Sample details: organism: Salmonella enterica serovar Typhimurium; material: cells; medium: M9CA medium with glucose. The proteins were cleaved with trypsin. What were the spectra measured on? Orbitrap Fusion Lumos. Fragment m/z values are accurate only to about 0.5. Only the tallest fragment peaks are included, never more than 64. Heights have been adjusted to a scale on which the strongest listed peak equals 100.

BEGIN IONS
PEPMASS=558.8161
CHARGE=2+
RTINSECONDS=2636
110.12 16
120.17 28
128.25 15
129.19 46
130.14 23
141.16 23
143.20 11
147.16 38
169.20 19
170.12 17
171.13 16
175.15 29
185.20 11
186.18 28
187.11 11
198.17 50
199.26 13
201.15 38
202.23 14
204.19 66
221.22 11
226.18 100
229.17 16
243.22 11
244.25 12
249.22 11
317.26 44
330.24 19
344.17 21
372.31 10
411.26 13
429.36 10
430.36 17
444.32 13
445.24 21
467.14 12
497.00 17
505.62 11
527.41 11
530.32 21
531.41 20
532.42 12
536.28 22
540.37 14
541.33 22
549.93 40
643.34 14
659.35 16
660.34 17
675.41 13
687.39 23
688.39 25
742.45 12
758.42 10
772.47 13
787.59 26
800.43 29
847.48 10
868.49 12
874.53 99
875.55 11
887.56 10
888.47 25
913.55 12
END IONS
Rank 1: GK[Carbamidomethyl]SVEEILGK
Confidence: 0.75
Not ruled out: anything else (0.25)
Observed mass: 1115.618 Da
What each peak is:
b2-NH3 226.18
y8 874.53
y2 204.19
y1-H2O 129.19
y3 317.26
prec-H2O 2+ 549.93
y1 147.16
b7 800.43
y2-H2O 186.18
y7 787.59
y6 688.39
b6 687.39
b5-NH3 or y5-H2O 541.33
y9 2+ or a5 530.32
b3 330.24
y4 430.36
b5-H2O 540.37
b4-H2O 411.26
b8 913.55
b2 243.22
y8 isotope 875.55
b4 429.36